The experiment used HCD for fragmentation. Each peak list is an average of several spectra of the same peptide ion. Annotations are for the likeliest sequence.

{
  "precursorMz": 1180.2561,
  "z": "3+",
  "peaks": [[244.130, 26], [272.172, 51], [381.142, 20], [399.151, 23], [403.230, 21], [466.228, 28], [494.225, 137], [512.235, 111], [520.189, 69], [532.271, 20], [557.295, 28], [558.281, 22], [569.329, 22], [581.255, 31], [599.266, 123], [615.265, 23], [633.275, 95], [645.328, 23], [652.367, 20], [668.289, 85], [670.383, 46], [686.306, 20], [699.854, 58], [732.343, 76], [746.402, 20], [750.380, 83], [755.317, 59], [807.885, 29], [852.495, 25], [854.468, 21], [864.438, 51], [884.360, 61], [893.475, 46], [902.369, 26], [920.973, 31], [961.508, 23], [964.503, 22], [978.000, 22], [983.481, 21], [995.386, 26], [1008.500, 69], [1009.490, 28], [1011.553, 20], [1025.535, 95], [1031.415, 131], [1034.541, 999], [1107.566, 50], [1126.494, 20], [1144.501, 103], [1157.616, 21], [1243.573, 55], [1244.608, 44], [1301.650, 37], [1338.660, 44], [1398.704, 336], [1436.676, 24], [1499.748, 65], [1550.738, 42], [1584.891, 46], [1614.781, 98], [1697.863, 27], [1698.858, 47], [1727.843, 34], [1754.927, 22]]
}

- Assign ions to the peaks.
  403.230 (y3 +VER) | 532.271 (y4 +E) | 746.402 (y6 +TI) | 893.475 (y7 +F) | 1008.500 (y8 +D) | 1107.566 (y9 +V) | 1301.650 (y11 +GH) | 1398.704 (y12 +P) | 699.854 (y12^2) | 1499.748 (y13 +T) | 750.380 (y13^2) | 1614.781 (y14 +D) | 807.885 (y14^2) | 1727.843 (y15 +I) | 864.438 (y15^2) | 920.973 (y16^2 +I) | 978.000 (y17^2 +N) | 1034.541 (y18^2 +I) | 1025.535 (y18-H2O^2) | 581.255 (b10-NH3^2) | 1009.490 (y8 M+1)

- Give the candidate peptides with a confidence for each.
  WSGMAKQYEPHRINIIDTPGHVDFTIEVER [secure]

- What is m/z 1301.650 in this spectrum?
  You are looking at y11 at m/z 1301.650, which corresponds to the last 11 residues (GHVDFTIEVER), charge 1+.

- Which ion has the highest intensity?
  The peak at m/z 1034.541 is y18^2: the last 18 residues (INIIDTPGHVDFTIEVER), charge 2+.